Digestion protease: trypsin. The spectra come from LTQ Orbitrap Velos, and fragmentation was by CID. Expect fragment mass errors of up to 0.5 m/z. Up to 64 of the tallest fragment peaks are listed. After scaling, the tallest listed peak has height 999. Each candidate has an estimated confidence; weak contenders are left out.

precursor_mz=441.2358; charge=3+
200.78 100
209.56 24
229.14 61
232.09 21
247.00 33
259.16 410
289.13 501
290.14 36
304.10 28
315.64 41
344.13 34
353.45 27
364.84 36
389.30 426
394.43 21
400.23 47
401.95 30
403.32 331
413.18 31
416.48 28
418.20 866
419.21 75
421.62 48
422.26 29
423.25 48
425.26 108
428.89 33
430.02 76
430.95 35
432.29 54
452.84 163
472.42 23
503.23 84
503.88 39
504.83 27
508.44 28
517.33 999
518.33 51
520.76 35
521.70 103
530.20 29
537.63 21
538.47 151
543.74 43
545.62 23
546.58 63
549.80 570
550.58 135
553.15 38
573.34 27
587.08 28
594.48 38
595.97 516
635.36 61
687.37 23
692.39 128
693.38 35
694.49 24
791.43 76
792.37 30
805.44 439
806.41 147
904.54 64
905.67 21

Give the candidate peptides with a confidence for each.
MDKFLGIVEGGR (confidence 0.99)

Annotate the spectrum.
229.14 [b2-H2O]; 232.09 [y2]; 259.16 [y5^2]; 289.13 [y3]; 400.23 [y4-H2O]; 403.32 [b7^2]; 418.20 [y4]; 419.21 [y4 13C]; 452.84 [b8^2]; 517.33 [y5]; 518.33 [y5 13C]; 538.47 [y10^2]; 595.97 [y11^2]; 635.36 [b5]; 687.37 [y7]; 692.39 [b6]; 693.38 [b6 13C]; 805.44 [b7]; 806.41 [b7 13C]; 904.54 [b8]; 905.67 [b8 13C]

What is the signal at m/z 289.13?
m/z 289.13 represents y3, namely the last 3 residues (GGR), charge 1+.

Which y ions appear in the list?
y2, y3, y4, y5, y7, y10 and y11.

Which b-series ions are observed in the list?
b5, b6, b7 and b8.